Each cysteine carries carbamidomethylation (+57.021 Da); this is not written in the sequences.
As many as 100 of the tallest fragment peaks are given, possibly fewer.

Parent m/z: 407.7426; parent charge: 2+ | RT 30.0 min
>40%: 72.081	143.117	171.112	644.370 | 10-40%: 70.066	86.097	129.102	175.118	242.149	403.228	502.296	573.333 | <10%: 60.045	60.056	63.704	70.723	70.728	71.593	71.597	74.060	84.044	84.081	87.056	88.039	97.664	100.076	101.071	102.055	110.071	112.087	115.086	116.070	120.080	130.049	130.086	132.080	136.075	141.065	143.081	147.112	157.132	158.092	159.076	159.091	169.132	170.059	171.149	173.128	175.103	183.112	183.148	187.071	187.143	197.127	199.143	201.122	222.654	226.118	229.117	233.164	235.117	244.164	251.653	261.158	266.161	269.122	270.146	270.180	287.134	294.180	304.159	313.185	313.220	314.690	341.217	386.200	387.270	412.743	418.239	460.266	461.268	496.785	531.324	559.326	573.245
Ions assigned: {"y1": 175.118, "y2": 304.159, "y3": 403.228, "y4": 502.296, "y4++": 251.653, "y5": 573.333, "y6": 644.370, "b2": 171.112, "b3": 242.149, "b4": 313.185, "y1-NH3": 158.092, "y2-NH3": 287.134, "y3-NH3": 386.200, "a2": 143.117, "internal AA-CO": 115.086, "internal AA": 143.081, "internal VV-CO": 171.149, "internal VV": 199.143, "internal VE-CO": 201.122, "internal VE": 229.117, "internal AVV": 270.180, "internal VAAV": 341.217, "imm(V)": 72.081, "imm(E-H2O)": 84.044, "imm(E)": 102.055, "imm(R-NH3)": 112.087}
Potential peptides:
1. AVAAVVER 99%
Elemental formula: C35H63N11O11 | Precursor error: -0.3 ppm | Matched intensity: 68% | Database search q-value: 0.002 | Observed mass: 813.471 Da | Stretches of unproven order: A1-V2

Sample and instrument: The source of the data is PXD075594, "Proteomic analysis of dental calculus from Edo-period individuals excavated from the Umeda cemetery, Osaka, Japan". Conditions of this sample: organism: Homo sapiens; material: dental calculus (archaeological). The proteins had been digested by trypsin. Data were collected with HCD fragmentation on Q Exactive Plus.